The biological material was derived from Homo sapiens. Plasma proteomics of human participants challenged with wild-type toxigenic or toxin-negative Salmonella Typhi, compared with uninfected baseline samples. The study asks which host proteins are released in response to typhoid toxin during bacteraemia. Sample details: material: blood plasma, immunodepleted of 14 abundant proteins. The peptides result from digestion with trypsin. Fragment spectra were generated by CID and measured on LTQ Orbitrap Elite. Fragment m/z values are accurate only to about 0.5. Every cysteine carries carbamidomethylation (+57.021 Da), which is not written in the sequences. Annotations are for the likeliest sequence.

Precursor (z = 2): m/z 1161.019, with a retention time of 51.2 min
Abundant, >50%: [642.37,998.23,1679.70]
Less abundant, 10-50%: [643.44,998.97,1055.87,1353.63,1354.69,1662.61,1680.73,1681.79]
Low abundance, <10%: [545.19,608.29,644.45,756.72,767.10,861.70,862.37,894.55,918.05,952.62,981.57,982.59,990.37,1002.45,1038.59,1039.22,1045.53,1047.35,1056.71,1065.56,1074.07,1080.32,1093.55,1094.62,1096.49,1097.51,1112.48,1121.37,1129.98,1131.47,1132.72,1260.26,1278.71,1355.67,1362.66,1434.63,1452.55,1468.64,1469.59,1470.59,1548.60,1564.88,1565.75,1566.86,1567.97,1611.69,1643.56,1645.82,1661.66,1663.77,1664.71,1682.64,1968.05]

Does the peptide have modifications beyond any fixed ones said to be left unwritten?
No.

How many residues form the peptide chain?
A total of 19 residues.

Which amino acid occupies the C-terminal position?
Arginine, i.e. R.

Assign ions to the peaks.
- y4, 545.19
- y5, 642.37
- y5 iso1, 643.44
- y13++, 861.70
- y16++, 998.23
- y17++, 1055.87
- b11, 1362.66
- y11, 1468.64
- y12, 1565.75
- y12 iso1, 1566.86
- b14-H2O, 1661.66
- b14-NH3, 1662.61
- b14-NH3 iso1, 1663.77
- b14, 1679.70
- b14 iso1, 1680.73

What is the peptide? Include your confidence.
NPDGSERPWCYTTDPQIER, very strong, 99%